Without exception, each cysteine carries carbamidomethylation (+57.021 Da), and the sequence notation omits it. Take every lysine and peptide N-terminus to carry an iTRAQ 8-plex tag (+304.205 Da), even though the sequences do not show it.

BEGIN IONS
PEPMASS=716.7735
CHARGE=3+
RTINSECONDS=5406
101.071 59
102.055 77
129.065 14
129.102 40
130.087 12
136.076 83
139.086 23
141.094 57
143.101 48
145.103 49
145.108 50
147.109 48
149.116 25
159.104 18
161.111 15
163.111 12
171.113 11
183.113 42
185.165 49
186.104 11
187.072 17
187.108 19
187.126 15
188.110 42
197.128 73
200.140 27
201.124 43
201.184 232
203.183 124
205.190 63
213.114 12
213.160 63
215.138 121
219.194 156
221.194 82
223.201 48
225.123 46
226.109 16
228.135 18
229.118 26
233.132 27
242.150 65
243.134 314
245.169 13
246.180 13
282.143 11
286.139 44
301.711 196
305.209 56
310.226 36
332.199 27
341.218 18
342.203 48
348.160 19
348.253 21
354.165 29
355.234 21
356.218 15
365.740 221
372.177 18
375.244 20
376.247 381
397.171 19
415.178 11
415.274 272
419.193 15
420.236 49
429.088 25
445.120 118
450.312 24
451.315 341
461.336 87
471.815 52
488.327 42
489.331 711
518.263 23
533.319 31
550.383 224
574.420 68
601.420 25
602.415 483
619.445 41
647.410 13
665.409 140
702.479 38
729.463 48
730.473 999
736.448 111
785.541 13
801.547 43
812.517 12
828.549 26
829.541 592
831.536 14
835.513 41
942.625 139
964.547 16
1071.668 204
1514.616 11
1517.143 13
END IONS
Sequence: ALIQVLELEVADVK 99%
Formula: C84[13C]14H170N22[15N]2O28
Calculated mass: 2147.3027 Da
Share of listed intensity explained: 67%
Bond coverage: 13 of 13
Precursor neutral mass: 2147.299 Da
Order not fixed by the main ion series: none
Peak assignments: b4 = 730.473, b2 = 489.331, b5 = 829.541, b3 = 602.415, b1 = 376.247, y1 = 451.315, int LE = 243.134, y2 = 550.383, b7 = 1071.668, y3 = 665.409, b6 = 942.625, int LE-CO = 215.138, y4 = 736.448, a2 = 461.336, imm(E) = 102.055, a3 = 574.420, int IQ = 242.150, int VL = 213.160, imm(Q) = 101.071, tag ion = 305.209, int VL-CO = 185.165, int VLE = 342.203, int LE-H2O = 225.123, int VAD = 286.139, a5 = 801.547, int EV-CO = 201.124, y5 = 835.513, a4 = 702.479, int ELE-H2O = 354.165, int QV-CO = 200.140, int EV = 229.118, int LIQ = 355.234, a1 = 348.253, int QV = 228.135, int IQV = 341.218, int ELE = 372.177, int AD = 187.072, y6 = 964.547, int LEL = 356.218, b5-NH3 = 812.517, int VA = 171.113, int EVAD = 415.178

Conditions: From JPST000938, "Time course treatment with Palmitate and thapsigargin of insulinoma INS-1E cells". The material is from Rattus rattus. Proteins were subjected to digestion with trypsin. Spectra were acquired by HCD fragmentation; the instrument was LTQ Orbitrap Velos.